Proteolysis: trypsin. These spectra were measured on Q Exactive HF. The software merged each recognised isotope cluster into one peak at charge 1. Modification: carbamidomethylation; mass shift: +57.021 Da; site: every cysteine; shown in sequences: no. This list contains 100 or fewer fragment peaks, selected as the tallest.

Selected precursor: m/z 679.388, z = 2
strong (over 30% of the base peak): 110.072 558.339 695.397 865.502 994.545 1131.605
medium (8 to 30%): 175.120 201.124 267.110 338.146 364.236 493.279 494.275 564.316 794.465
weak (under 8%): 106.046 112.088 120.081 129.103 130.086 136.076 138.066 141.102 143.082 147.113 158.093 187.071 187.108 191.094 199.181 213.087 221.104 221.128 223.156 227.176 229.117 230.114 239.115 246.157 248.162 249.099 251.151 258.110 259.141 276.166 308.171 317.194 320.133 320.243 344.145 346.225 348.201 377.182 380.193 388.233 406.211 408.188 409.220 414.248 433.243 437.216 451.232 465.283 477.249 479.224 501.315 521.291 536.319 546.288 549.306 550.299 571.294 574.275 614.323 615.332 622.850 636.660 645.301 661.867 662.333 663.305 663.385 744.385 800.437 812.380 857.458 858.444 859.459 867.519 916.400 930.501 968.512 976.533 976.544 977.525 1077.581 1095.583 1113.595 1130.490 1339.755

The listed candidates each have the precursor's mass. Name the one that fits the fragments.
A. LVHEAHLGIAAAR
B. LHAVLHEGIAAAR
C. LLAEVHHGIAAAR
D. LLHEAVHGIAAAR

Option D. Number of matched b and y ions: 11 for A, 11 for B, 15 for C and 20 for D.

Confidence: firm
Peaks accounted for: 175.12 y1, 246.16 y2, 317.19 y3, 388.23 y4, 501.32 y5, 558.34 y6, 695.40 y7, 348.20 y7++, 794.47 y8, 865.50 y9, 994.55 y10, 1131.61 y11, 622.85 y12++, 227.18 b2, 364.24 b3, 493.28 b4, 564.32 b5, 663.39 b6, 800.44 b7, 857.46 b8, 158.09 y1-NH3, 976.53 y10-H2O, 977.53 y10-NH3, 1113.60 y11-H2O, 346.23 b3-H2O, 199.18 a2, 465.28 a4, 536.32 a5, 143.08 AA internal, 223.16 LH-CO internal, 239.12 HE-CO internal, 249.10 HE-H2O internal, 251.15 LH internal, 267.11 HE internal, 308.17 AVH internal, 338.15 HEA internal, 380.19 LHE internal, 437.22 HEAV internal, 451.23 LHEA internal, 110.07 immonium H, 112.09 immonium R-NH3